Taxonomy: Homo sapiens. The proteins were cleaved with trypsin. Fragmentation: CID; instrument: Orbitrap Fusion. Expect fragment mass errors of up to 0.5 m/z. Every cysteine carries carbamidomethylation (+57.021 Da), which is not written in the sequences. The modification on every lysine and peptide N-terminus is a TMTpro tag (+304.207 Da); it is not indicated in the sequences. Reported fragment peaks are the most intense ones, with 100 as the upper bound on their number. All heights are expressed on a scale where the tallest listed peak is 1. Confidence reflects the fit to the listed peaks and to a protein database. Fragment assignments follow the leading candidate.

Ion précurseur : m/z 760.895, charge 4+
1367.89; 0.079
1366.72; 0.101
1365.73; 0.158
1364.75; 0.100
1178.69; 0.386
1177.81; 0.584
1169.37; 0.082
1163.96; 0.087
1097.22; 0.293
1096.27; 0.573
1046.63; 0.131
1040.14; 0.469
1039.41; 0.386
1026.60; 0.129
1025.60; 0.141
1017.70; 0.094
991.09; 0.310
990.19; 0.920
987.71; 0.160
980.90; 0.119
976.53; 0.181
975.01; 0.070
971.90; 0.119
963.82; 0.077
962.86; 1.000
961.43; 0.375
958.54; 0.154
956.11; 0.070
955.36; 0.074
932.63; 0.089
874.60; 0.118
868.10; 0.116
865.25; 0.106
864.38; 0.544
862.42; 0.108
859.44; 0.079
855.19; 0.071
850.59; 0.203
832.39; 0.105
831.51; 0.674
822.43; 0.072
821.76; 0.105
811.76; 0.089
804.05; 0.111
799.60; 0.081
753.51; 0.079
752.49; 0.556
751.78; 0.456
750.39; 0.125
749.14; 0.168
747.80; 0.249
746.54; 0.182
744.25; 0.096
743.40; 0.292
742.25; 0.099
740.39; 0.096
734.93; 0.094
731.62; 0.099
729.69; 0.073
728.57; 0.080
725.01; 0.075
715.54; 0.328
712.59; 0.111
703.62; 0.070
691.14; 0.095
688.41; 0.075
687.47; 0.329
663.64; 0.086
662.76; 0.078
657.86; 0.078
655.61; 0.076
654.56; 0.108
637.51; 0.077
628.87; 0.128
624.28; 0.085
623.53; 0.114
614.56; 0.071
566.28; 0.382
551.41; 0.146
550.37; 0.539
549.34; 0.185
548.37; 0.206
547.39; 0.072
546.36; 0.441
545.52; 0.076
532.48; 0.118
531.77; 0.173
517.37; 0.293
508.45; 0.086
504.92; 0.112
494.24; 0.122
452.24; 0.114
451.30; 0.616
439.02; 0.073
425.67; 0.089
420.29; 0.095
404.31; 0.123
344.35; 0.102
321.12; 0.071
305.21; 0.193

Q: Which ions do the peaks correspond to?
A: y1+ +K (451.30) | y2+ +V (550.37) | y3+ +H (687.47) | y3++ (344.35) | y4+ +Y (850.59) | b1+ +D (420.29) | b9++ (662.76) | b13++ (868.10) | b14++ +E (932.63) | b15++ +D (990.19) | b16++ +V (1039.41) | b17++ +I (1096.27) | b20+++ +YHV (864.38) | y19+++ or b19+++ (831.51) | y14++ or b15-H2O++ (980.90) | y7+ or b18++ (1177.81) | y1+ isotope (452.24) | y2+ isotope (551.41) | y3+ isotope (688.41)

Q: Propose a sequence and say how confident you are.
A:
* DEPCSSTSRPALEEDVIYHVK, high